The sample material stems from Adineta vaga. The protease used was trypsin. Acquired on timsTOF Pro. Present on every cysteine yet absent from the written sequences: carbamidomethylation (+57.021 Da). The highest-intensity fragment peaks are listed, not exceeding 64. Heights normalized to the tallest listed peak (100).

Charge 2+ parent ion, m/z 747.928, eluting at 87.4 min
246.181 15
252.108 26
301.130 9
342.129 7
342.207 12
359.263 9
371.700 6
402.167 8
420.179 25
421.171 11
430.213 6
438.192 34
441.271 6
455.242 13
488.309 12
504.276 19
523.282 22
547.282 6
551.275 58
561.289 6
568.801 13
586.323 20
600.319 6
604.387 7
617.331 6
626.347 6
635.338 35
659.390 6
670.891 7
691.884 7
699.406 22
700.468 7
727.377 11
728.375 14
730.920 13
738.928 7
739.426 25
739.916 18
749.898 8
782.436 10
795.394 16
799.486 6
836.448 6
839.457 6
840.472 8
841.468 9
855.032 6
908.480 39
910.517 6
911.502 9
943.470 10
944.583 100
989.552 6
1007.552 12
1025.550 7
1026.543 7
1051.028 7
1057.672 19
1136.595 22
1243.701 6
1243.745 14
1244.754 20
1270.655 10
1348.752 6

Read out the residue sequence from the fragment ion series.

The neutral mass of the precursor (m/z 747.928, 2+) is 1493.841 Da.

Here is the y series, read from the C-terminus and starting from water plus a proton (19.018):
y2 246.181: +227.163 = a mass that would fit K + V
y3 359.263: +113.082 = L/I
y4 488.309: +129.046 = E
y6 700.468: +212.159 = a mass that would fit L/I + V
y8 944.583: +244.115 = a mass that would fit F + P, or L/I + M
y9 1057.672: +113.089 = L/I
y10 1243.745: +186.073 = W
Beyond the last y ion, up to the whole peptide (MH+): 251.10 = a mass that would fit H + N

The b series is read from the N-terminus and starts from a proton (1.007):
b2 252.108: +251.101 = a mass that would fit H + N
b3 438.192: +186.084 = W
b4 551.275: +113.083 = L/I
b6 795.394: +244.119 = a mass that would fit F + P, or L/I + M
b7 908.480: +113.086 = L/I
b8 1007.552: +99.072 = V
b9 1136.595: +129.043 = E
b11 1348.752: +212.157 = a mass that would fit L/I + V
Spacing between the final b ion and MH+ minus water: 128.09 = K

Between the cleavages of b 1348.752 and y 246.181, by the precursor mass: 99.08 = V

Sequence with mass gaps: {251.101}WL{244.119}LVELVK. Each L may be isoleucine.

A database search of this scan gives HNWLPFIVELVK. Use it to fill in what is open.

HN accounts for the 251.101 gap (calc. 251.102).
PF accounts for the 244.119 gap (calc. 244.121).
Its calculated mass is 1493.839 Da, and the precursor gives 1493.841.

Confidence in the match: very high, 99%
Labelled peaks:
- 246.181: y2
- 252.108: b2
- 301.130: int. NW
- 359.263: y3
- 420.179: b3-18
- 438.192: b3
- 441.271: int. VELV
- 488.309: y4
- 504.276: b8^2
- 523.282: a4
- 551.275: b4
- 568.801: b9^2
- 586.323: int. PFIVE
- 670.891: y11-17^2
- 699.406: int. PFIVEL
- 700.468: y6
- 738.928: precursor-18^2
- 739.426: precursor-17^2
- 795.394: b6
- 908.480: b7
- 944.583: y8
- 989.552: b8-18
- 1007.552: b8
- 1057.672: y9
- 1136.595: b9
- 1243.745: y10
- 1244.754: y10 13C
- 1348.752: b11